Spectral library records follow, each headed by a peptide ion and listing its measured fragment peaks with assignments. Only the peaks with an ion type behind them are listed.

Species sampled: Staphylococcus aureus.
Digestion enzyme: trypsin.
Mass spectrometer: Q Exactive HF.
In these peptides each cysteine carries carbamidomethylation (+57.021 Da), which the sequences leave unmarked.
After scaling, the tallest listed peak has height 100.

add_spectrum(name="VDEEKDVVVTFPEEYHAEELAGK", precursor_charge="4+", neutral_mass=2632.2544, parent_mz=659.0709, mass=np.array([686.823, 815.378, 716.309, 914.446, 717.378, 204.134, 854.438, 275.171, 356.145, 1372.638, 1017.498, 215.103, 187.108, 1146.543, 656.268, 646.342, 388.256, 601.283, 727.304, 760.361]), height=np.array([100, 85, 57, 53, 47, 46, 45, 45, 38, 33, 28, 28, 25, 21, 21, 18, 18, 18, 17, 14]), ann=["y(12)²⁺", "b(7)", "b(6)", "b(8)", "y(7)", "y(2)", "y(8)", "y(3)", "int PEE", "y(12)", "y(9)", "b(2)", "a(2)", "y(10)", "int PEEYH", "y(6)", "y(4)", "b(5)", "int PEEYHA", "y(13)²⁺"])
ID confidence: almost certain

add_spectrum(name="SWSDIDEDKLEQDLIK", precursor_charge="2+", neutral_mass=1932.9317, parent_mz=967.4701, mass=np.array([274.119, 246.124, 147.113, 476.178, 1345.685, 260.197, 361.151, 745.412, 858.492, 244.093, 986.589, 357.177, 159.092, 229.118, 201.123, 458.167, 1230.657, 616.365, 215.139, 1660.827, 1101.622, 243.134, 203.067, 373.281, 727.402, 486.220, 488.309, 830.920, 225.124, 1561.665, 389.146]), height=np.array([100, 99, 31, 30, 29, 26, 25, 20, 20, 19, 19, 19, 18, 18, 18, 16, 16, 15, 14, 14, 12, 11, 11, 11, 11, 10, 10, 10, 9, 9, 9]), ann=["b(2)", "a(2)", "y(1)", "b(4)", "y(11)", "y(2)", "b(3)", "y(6)", "y(7)", "int QD", "y(8)", "int QDL", "immonium W", "int DI", "int DI-CO", "b(4)-H2O", "y(10)", "y(5)", "int LE-CO", "y(14)", "y(9)", "int LE", "int SD", "y(3)", "y(6)-H2O", "int LEQD", "y(4)", "y(14)²⁺", "int LE-H2O", "b(13)", "int WSD"])
ID confidence: almost certain

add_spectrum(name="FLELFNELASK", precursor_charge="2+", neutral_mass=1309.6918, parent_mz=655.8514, mass=np.array([120.081, 233.165, 261.160, 262.119, 147.113, 272.160, 215.139, 129.103, 243.134, 808.417, 234.145, 305.182, 418.266, 244.093, 391.161, 130.086, 357.177, 102.055, 159.077, 661.353, 390.202, 1050.545, 504.245, 547.308, 921.502, 131.082, 375.204, 339.167]), height=np.array([100, 40, 15, 9, 9, 9, 8, 8, 7, 6, 6, 6, 6, 6, 6, 5, 5, 5, 5, 4, 4, 4, 4, 3, 3, 3, 3, 2]), ann=["immonium F", "a(2)", "b(2)", "int FN", "y(1)", "int LAS", "int LE-CO", "y(1)-H2O", "int LE", "y(7)", "y(2)", "y(3)", "y(4)", "int NE", "int FNE", "y(1)-NH3", "int NEL", "immonium E", "int AS", "y(6)", "b(3)", "y(9)", "int ELFN", "y(5)", "y(8)", "int AS-CO", "int LFN", "int NEL-H2O"])
ID confidence: almost certain

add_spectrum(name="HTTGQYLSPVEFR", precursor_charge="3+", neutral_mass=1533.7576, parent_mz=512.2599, mass=np.array([120.081, 110.072, 136.076, 175.119, 525.242, 322.188, 734.384, 451.230, 688.306, 550.298, 239.114]), height=np.array([100, 47, 38, 12, 11, 10, 9, 9, 8, 6, 6]), ann=["immonium F", "immonium H", "immonium Y", "y(1)", "b(5)", "y(2)", "y(6)", "y(3)", "b(6)", "y(4)", "b(2)"])
ID confidence: almost certain

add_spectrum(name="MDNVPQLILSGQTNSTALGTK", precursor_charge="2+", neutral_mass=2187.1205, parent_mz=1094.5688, mass=np.array([339.203, 361.117, 226.119, 1277.669, 1164.585, 452.286, 1077.553, 247.075, 1728.949, 432.191, 1390.753, 892.472, 305.182, 418.266, 489.303, 460.186, 1503.837, 677.382, 791.426, 590.350, 565.370, 198.124, 230.077, 1260.654, 1711.931, 798.380, 1259.660, 1146.575, 1020.531, 329.145, 911.464, 219.080, 333.122, 248.161, 242.150, 864.978, 1710.939, 1003.508, 770.386, 1059.541, 343.107, 1373.740, 227.175, 1372.740, 781.354]), height=np.array([100, 94, 92, 63, 61, 44, 39, 39, 36, 30, 29, 22, 21, 21, 18, 16, 16, 15, 14, 14, 11, 11, 10, 10, 9, 9, 9, 8, 8, 7, 7, 6, 6, 5, 5, 5, 5, 5, 5, 4, 4, 4, 4, 4, 4]), ann=["int PQL", "b(3)", "int PQ", "y(13)", "y(12)", "int PQLI", "y(11)", "b(2)", "y(17)", "a(4)", "y(14)", "y(9)", "y(3)", "y(4)", "y(5)", "b(4)", "y(15)", "y(7)", "y(8)", "y(6)", "int PQLIL", "int PQ-CO", "int DN", "y(13)-H2O M+1", "y(17)-NH3", "b(7)", "y(13)-H2O", "y(12)-H2O", "y(10)", "int DNV", "b(8)", "a(2)", "a(3)", "y(2)", "int QL", "y(17)²⁺", "y(17)-H2O", "y(10)-NH3", "a(7)", "y(11)-H2O", "b(3)-H2O", "y(14)-H2O M+1", "int LI", "y(14)-H2O", "b(7)-NH3"])
ID confidence: almost certain